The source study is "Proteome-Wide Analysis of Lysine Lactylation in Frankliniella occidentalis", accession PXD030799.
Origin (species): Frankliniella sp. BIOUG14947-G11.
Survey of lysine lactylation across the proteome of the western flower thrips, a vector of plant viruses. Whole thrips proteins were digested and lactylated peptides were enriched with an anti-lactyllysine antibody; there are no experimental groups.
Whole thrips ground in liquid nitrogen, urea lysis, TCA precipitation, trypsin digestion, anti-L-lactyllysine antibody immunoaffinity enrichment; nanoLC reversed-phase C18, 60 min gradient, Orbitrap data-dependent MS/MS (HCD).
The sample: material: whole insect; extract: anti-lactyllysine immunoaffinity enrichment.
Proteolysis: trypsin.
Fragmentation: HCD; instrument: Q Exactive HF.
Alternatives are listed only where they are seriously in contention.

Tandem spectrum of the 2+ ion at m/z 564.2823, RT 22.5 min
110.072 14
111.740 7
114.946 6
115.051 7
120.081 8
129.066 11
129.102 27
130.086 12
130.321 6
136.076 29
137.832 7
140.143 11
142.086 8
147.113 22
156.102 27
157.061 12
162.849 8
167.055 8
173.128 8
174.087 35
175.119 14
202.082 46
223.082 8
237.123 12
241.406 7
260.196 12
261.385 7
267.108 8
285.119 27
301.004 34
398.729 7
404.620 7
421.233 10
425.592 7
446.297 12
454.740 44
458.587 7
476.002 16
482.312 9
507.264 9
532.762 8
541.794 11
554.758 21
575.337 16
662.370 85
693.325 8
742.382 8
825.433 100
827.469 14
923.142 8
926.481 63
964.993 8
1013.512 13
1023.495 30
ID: NSTYSEK(cm)LK
Match probability: 0.75
Alternatives: none of these [0.25]
Matched peaks:
mz,ion
825.433,y6
662.370,y5
926.481,y7
202.082,b2
454.740,y7-18^2+
174.087,a2
136.076,immonium Y
285.119,b3-18
129.102,y1-18
147.113,y1
575.337,y4
1013.512,y8
260.196,y2
446.297,y3
130.086,y1-17
507.264,y8^2+